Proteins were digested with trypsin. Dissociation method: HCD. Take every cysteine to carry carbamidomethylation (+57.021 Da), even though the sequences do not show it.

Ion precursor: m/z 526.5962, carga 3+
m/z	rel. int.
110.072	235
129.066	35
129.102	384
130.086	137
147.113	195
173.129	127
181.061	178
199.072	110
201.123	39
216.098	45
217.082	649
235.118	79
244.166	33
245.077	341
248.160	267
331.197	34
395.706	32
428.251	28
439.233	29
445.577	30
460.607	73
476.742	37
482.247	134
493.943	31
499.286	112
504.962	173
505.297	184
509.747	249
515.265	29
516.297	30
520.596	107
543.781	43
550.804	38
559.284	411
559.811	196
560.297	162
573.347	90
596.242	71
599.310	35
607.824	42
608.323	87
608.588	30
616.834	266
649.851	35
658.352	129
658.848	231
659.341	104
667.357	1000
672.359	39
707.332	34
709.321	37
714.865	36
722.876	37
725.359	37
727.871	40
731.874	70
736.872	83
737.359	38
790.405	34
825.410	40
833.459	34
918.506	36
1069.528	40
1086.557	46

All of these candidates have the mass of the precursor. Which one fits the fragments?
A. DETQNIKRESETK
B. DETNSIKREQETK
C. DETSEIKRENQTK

Option B: DETNSIKREQETK.

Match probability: 99%
Assigned peaks: {"147.113": "y1+", "248.160": "y2+", "790.405": "y6+", "395.706": "y6++", "918.506": "y7+", "516.297": "y8++", "559.811": "y9++", "616.834": "y10++", "667.357": "y11++", "731.874": "y12++", "245.077": "b2+", "129.102": "y1-H2O+", "130.086": "y1-NH3+", "550.804": "y9-H2O++", "607.824": "y10-H2O++", "608.323": "y10-NH3++", "658.352": "y11-H2O++", "658.848": "y11-NH3++", "722.876": "y12-H2O++", "707.332": "b12-H2O++", "217.082": "a2+", "520.596": "precursor-H2O+++", "173.129": "int. SI-CO", "201.123": "int. SI", "216.098": "int. TN"}